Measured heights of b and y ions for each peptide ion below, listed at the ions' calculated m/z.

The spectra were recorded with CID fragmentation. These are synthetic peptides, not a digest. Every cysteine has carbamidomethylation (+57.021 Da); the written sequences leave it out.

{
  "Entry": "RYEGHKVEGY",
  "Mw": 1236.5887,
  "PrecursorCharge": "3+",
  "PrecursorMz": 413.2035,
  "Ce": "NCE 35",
  "productMz": [182.081, 239.103, 320.172, 322.151, 366.687, 368.145, 386.198, 395.198, 435.733, 449.214, 467.214, 500.254, 506.236, 528.765, 595.309, 643.295],
  "i": [29, 11, 3, 11, 8, 1, 17, 61, 13, 28, 2, 20, 9, 100, 13, 6],
  "label": ["y1+", "y2+", "b2+", "b5++", "y6++", "y3+", "b6++", "y7++", "b7++", "b3+", "y4+", "b8++", "b4+", "b9++", "y5+", "b5+"]
}

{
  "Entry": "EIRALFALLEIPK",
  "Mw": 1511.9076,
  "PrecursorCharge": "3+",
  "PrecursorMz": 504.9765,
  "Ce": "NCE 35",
  "productMz": [243.134, 244.166, 300.192, 357.250, 365.716, 392.252, 399.235, 401.235, 457.777, 465.787, 470.272, 486.292, 514.319, 522.329, 578.840, 583.356, 599.376, 635.898, 683.908, 712.460, 730.425, 783.497, 801.462, 914.546, 930.566, 1156.672],
  "i": [3, 22, 16, 63, 9, 65, 1, 32, 80, 17, 2, 82, 15, 1, 24, 8, 100, 38, 6, 60, 13, 46, 24, 12, 2, 2],
  "label": ["b2+", "y2+", "y5++", "y3+", "b6++", "y7++", "b3+", "b7++", "b8++", "y8++", "b4+", "y4+", "b9++", "y9++", "b10++", "b5+", "y5+", "y11++", "b12++", "y6+", "b6+", "y7+", "b7+", "b8+", "y8+", "b10+"]
}

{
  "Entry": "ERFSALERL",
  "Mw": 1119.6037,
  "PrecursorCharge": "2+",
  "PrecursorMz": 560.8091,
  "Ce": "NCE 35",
  "productMz": [260.629, 286.151, 288.203, 417.246, 495.262, 496.288, 530.330, 591.289, 601.367, 688.399, 704.373, 833.415, 835.467],
  "i": [2, 5, 11, 5, 40, 100, 8, 3, 6, 10, 10, 16, 18],
  "label": ["b4++", "b2+", "y2+", "y3+", "b8++", "y8++", "y4+", "b5+", "y5+", "y6+", "b6+", "b7+", "y7+"]
}

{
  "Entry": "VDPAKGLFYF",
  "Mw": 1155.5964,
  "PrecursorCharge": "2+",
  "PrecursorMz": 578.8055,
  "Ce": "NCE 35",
  "productMz": [215.103, 329.150, 471.758, 476.218, 496.266, 529.271, 681.393, 828.461, 942.508, 991.525],
  "i": [3, 4, 100, 2, 4, 2, 3, 5, 10, 3],
  "label": ["b2+", "y2+", "y8++", "y3+", "b9++", "y9++", "b7+", "b8+", "y8+", "b9+"]
}